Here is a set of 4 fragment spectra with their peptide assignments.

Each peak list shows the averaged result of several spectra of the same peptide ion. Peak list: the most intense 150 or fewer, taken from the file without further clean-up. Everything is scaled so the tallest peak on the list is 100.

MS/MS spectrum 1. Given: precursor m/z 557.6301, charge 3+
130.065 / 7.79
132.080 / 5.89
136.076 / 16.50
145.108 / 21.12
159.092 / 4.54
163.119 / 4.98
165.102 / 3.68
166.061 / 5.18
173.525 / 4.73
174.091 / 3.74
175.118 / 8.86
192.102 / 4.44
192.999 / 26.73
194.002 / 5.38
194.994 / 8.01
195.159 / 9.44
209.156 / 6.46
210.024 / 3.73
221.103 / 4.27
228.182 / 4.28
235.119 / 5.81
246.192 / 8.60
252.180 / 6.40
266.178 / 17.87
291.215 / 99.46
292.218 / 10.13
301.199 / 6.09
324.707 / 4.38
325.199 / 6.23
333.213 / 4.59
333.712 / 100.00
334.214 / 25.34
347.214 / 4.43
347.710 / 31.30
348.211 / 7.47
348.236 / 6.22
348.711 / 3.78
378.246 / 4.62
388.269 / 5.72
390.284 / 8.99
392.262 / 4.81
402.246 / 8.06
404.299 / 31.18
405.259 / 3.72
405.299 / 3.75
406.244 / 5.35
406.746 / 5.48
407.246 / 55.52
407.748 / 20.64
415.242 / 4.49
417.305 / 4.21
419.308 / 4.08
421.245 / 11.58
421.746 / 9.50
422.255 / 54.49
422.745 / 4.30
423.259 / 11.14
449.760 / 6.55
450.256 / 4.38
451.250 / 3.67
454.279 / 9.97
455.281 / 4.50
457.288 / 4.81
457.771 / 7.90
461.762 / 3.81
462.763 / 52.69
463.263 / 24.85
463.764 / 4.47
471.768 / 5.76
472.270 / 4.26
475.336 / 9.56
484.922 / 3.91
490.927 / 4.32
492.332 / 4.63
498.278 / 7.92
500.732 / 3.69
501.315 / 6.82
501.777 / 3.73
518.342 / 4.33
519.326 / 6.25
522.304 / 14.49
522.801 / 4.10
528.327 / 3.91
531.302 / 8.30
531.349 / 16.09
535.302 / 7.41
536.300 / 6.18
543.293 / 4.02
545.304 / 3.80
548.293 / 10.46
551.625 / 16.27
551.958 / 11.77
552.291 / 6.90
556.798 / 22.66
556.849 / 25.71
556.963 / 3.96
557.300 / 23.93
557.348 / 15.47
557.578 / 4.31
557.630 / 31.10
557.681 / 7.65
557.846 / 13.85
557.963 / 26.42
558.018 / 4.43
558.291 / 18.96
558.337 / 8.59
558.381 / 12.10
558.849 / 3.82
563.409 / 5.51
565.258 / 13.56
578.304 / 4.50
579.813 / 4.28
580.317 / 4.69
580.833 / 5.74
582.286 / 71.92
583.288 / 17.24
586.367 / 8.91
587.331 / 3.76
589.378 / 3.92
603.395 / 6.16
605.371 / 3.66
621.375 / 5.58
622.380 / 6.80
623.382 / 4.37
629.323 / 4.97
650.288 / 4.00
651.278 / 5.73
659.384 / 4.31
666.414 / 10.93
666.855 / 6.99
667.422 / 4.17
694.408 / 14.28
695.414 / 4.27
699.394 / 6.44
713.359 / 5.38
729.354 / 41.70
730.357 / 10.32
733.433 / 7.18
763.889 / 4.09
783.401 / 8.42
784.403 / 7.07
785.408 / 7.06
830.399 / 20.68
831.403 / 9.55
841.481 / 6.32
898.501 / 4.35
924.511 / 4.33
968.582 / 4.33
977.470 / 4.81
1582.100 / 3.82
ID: (itraq4)-K(itraq4)NYFTFC(cam)MK(itraq4)
Certainty: almost certain
PTMs: an iTRAQ 4-plex tag on the N-terminus, an iTRAQ 4-plex tag on K1, carbamidomethylation on C7 and an iTRAQ 4-plex tag on K9 | Share of listed intensity explained: 45% | Cleavages seen: 8 of 8 | Residues the ladder does not order: none
Peak labels: 136.076 imm Y | 145.108 cleaved tag | 209.156 b1^2+ | 266.178 b2^2+ | 291.215 y1 | 292.218 y1 M+1 | 347.710 b3^2+ | 348.211 b3^2+ M+1 | 348.711 b3^2+ M+2 | 417.305 b1 | 421.245 b4^2+ | 421.746 b4^2+ M+1 | 422.255 y2 | 423.259 y2 M+1 | 462.763 b5-18^2+ | 463.263 b5-18^2+ M+1 | 463.764 b5-18^2+ M+2 | 471.768 b5^2+ | 472.270 b5^2+ M+1 | 531.349 b2 | 545.304 b6^2+ | 551.625 prec-18^3+ | 551.958 prec-18^3+ M+1 | 552.291 prec-18^3+ M+2 | 557.630 prec^3+ | 557.963 prec^3+ M+1 | 558.291 prec^3+ M+2 | 565.258 y3-17 | 582.286 y3 | 583.288 y3 M+1 | 666.414 a3 | 667.422 a3 M+1 | 694.408 b3 | 695.414 b3 M+1 | 729.354 y4 | 730.357 y4 M+1 | 830.399 y5 | 831.403 y5 M+1 | 841.481 b4 | 924.511 b5-18 | 977.470 y6

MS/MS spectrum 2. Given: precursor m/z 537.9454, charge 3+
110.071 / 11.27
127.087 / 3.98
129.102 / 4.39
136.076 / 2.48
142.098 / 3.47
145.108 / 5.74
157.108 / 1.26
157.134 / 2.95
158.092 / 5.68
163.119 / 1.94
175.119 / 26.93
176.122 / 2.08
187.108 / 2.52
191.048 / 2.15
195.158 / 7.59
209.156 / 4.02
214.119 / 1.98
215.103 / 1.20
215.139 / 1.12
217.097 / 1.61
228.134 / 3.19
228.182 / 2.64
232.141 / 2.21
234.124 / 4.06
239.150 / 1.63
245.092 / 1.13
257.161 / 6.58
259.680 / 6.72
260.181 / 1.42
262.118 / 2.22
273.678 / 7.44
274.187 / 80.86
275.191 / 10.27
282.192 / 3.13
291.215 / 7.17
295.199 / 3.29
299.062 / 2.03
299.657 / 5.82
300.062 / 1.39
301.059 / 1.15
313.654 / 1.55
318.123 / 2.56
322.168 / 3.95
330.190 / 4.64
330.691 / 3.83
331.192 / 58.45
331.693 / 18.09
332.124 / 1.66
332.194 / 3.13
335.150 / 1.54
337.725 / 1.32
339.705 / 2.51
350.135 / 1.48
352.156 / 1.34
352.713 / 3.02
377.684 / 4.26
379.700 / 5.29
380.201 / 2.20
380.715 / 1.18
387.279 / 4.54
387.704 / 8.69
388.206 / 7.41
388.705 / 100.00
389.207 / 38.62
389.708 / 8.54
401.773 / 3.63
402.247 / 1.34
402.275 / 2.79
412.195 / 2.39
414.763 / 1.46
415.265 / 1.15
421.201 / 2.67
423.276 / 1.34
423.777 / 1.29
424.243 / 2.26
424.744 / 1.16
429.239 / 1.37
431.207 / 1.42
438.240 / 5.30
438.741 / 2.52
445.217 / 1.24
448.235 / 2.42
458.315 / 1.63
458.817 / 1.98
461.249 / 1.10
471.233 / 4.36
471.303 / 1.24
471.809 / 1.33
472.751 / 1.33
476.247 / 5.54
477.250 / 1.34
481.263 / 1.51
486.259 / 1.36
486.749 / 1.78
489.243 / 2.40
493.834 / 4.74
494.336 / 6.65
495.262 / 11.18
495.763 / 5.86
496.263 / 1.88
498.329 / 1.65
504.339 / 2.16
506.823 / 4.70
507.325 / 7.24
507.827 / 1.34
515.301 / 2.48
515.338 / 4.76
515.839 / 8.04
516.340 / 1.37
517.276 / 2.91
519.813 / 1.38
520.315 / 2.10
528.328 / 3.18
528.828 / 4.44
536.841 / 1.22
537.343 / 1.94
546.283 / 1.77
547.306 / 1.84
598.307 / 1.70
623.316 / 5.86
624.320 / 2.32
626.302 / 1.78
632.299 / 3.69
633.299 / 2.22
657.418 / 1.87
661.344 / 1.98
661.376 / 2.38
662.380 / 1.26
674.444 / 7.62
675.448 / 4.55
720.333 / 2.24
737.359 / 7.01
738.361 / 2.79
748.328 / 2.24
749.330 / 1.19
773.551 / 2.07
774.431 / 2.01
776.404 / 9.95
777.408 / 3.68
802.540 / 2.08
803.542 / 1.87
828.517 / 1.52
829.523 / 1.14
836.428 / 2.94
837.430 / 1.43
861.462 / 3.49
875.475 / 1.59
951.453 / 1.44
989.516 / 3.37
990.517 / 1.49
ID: (itraq4)-K(itraq4)EDDVNFSDVR
Certainty: almost certain
PTMs: an iTRAQ 4-plex tag on the N-terminus and an iTRAQ 4-plex tag on K1 | Share of listed intensity explained: 63% | Cleavages seen: 9 of 10 | Residues the ladder does not order: S8-D9
Peak labels: 145.108 cleaved tag | 157.108 y1-18 | 158.092 y1-17 | 175.119 y1 | 176.122 y1 M+1 | 187.108 internal DV-28 | 209.156 b1^2+ | 214.119 internal VN | 215.103 internal DV | 234.124 internal NF-28 | 257.161 y2-17 | 262.118 internal NF | 273.678 b2^2+ | 274.187 y2 | 275.191 y2 M+1 | 331.192 b3^2+ | 331.693 b3^2+ M+1 | 332.124 internal FSD-18 | 332.194 b3^2+ M+2 | 350.135 internal FSD | 379.700 b4-18^2+ | 380.201 b4-18^2+ M+1 | 388.705 b4^2+ | 389.207 b4^2+ M+1 | 389.708 b4^2+ M+2 | 429.239 b5-18^2+ | 438.240 b5^2+ | 438.741 b5^2+ M+1 | 476.247 y4 | 477.250 y4 M+1 | 486.259 b6-18^2+ | 486.749 b6-17^2+ | 495.262 b6^2+ | 495.763 b6^2+ M+1 | 496.263 b6^2+ M+2 | 623.316 y5 | 624.320 y5 M+1 | 661.376 b3 | 662.380 b3 M+1 | 720.333 y6-17 | 737.359 y6 | 738.361 y6 M+1 | 776.404 b4 | 777.408 b4 M+1 | 836.428 y7 | 837.430 y7 M+1 | 875.475 b5 | 951.453 y8 | 989.516 b6 | 990.517 b6 M+1

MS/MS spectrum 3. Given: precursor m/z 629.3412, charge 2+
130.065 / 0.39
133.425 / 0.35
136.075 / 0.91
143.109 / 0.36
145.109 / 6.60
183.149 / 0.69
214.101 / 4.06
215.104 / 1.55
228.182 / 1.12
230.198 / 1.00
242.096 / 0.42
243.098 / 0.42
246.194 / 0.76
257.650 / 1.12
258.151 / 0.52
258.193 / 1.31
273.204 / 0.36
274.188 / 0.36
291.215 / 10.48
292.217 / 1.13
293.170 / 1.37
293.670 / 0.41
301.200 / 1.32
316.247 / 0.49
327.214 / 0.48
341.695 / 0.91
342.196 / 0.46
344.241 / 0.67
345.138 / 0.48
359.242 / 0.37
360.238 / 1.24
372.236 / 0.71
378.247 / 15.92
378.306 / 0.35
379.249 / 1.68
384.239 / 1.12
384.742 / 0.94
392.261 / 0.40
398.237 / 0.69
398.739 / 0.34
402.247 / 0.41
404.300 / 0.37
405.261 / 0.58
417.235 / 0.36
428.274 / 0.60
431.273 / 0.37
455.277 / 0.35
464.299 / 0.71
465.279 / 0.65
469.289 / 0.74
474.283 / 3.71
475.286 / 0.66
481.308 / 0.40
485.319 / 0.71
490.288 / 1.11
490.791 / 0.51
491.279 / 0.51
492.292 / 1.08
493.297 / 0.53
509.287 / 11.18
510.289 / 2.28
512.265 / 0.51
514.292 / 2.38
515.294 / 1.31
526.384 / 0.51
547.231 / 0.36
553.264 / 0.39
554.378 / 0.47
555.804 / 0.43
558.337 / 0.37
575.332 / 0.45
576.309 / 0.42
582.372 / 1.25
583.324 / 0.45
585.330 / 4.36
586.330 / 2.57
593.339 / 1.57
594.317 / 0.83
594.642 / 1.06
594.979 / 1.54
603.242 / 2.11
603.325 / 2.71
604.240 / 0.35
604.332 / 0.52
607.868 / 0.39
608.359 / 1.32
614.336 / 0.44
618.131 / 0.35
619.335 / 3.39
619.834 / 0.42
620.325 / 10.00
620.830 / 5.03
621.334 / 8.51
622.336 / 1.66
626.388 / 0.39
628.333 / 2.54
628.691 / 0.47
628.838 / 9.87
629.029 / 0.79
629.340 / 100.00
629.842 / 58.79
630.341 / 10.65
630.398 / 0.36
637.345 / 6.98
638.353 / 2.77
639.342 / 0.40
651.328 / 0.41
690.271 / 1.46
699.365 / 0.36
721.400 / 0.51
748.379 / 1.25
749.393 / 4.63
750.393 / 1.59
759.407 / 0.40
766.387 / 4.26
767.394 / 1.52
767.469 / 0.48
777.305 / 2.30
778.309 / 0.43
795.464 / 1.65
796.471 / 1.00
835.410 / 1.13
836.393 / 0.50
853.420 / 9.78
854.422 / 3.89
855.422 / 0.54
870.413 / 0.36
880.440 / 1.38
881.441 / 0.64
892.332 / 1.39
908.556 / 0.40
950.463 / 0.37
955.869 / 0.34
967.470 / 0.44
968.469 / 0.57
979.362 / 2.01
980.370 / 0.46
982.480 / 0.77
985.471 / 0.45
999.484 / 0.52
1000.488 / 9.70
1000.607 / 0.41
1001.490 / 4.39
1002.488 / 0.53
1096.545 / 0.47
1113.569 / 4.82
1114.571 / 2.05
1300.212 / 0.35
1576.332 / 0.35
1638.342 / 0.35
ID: (itraq4)-LFSEQMSK(itraq4)
Certainty: almost certain
PTMs: an iTRAQ 4-plex tag on the N-terminus and an iTRAQ 4-plex tag on K8 | Share of listed intensity explained: 71% | Cleavages seen: 7 of 7 | Residues the ladder does not order: none
Peak labels: 145.109 cleaved tag | 230.198 a1 | 258.193 b1 | 273.204 y1-18 | 274.188 y1-17 | 291.215 y1 | 292.217 y1 M+1 | 345.138 internal SEQ | 360.238 y2-18 | 378.247 y2 | 379.249 y2 M+1 | 405.261 b2 | 464.299 a3 | 474.283 b3-18 | 475.286 b3-18 M+1 | 491.279 y3-18 | 492.292 b3 | 493.297 b3 M+1 | 509.287 y3 | 510.289 y3 M+1 | 603.325 b4-18 | 604.332 b4-18 M+1 | 619.335 y4-18 | 629.340 prec^2+ | 629.842 prec^2+ M+1 | 630.341 prec^2+ M+2 | 637.345 y4 | 638.353 y4 M+1 | 721.400 a5 | 748.379 y5-18 | 749.393 b5 | 750.393 b5 M+1 | 766.387 y5 | 767.394 y5 M+1 | 835.410 y6-18 | 836.393 y6-17 | 853.420 y6 | 854.422 y6 M+1 | 855.422 y6 M+2 | 880.440 b6 | 881.441 b6 M+1 | 967.470 b7 | 982.480 y7-18 | 1000.488 y7 | 1001.490 y7 M+1 | 1002.488 y7 M+2

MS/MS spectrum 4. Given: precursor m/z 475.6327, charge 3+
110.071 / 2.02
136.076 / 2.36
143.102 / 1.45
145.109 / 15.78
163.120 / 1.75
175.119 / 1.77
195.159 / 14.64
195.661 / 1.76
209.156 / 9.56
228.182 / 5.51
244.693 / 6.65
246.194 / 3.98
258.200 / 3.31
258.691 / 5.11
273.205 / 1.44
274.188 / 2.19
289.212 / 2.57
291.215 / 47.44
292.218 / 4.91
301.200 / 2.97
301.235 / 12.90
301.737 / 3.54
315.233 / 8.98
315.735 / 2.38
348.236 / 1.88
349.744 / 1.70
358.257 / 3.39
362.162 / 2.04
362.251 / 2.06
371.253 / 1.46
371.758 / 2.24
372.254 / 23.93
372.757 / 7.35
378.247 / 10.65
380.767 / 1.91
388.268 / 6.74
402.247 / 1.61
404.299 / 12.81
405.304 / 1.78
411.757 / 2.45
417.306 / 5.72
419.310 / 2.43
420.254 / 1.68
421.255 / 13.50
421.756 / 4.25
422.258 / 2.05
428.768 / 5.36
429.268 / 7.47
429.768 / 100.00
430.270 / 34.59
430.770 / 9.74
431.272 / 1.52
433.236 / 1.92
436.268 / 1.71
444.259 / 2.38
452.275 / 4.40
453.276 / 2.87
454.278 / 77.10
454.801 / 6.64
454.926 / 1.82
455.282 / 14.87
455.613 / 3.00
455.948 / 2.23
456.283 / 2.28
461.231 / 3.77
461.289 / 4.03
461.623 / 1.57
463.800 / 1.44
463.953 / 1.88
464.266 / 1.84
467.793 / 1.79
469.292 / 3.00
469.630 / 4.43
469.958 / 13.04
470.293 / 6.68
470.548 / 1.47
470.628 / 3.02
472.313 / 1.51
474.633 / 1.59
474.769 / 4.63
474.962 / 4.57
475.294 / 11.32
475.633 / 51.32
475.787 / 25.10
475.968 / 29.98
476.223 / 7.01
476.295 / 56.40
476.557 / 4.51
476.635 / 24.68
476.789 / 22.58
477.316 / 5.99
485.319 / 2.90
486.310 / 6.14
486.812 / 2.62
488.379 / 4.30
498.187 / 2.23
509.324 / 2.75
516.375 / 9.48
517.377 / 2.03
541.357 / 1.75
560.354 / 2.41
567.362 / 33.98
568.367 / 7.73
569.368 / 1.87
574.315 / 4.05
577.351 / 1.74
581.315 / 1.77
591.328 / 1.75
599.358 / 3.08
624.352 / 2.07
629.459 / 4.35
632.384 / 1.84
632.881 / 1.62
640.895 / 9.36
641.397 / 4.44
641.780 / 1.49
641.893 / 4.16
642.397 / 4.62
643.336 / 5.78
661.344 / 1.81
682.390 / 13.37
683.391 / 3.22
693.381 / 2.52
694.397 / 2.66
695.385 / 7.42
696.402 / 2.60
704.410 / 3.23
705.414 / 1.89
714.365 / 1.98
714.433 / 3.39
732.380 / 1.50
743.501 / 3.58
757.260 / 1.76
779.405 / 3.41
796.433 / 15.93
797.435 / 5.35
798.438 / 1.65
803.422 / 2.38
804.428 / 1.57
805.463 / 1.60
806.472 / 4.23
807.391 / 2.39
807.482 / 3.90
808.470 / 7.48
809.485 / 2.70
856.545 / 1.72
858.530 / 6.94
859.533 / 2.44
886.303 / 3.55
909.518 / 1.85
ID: (itraq4)-K(itraq4)VINDLYK(itraq4)
Certainty: almost certain
PTMs: an iTRAQ 4-plex tag on the N-terminus, an iTRAQ 4-plex tag on K1 and an iTRAQ 4-plex tag on K8 | Share of listed intensity explained: 57% | Cleavages seen: 7 of 7 | Residues the ladder does not order: none
Peak labels: 136.076 imm Y | 145.109 cleaved tag | 209.156 b1^2+ | 258.691 b2^2+ | 273.205 y1-18 | 274.188 y1-17 | 291.215 y1 | 292.218 y1 M+1 | 315.233 b3^2+ | 315.735 b3^2+ M+1 | 372.254 b4^2+ | 372.757 b4^2+ M+1 | 417.306 b1 | 421.255 b5-17^2+ | 421.756 b5-17^2+ M+1 | 422.258 b5-17^2+ M+2 | 429.768 b5^2+ | 430.270 b5^2+ M+1 | 430.770 b5^2+ M+2 | 431.272 b5^2+ M+3 | 436.268 y2-18 | 454.278 y2 | 455.282 y2 M+1 | 456.283 y2 M+2 | 469.630 prec-18^3+ | 469.958 prec-17^3+ | 470.293 prec-17^3+ M+1 | 470.628 prec-17^3+ M+2 | 475.633 prec^3+ | 475.968 prec^3+ M+1 | 486.310 b6^2+ | 486.812 b6^2+ M+1 | 488.379 a2 | 516.375 b2 | 517.377 b2 M+1 | 567.362 y3 | 568.367 y3 M+1 | 569.368 y3 M+2 | 629.459 b3 | 682.390 y4 | 683.391 y4 M+1 | 743.501 b4 | 779.405 y5-17 | 796.433 y5 | 797.435 y5 M+1 | 798.438 y5 M+2 | 858.530 b5 | 859.533 b5 M+1 | 909.518 y6

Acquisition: Sample organism: Plasmodium falciparum. Fragmentation by HCD.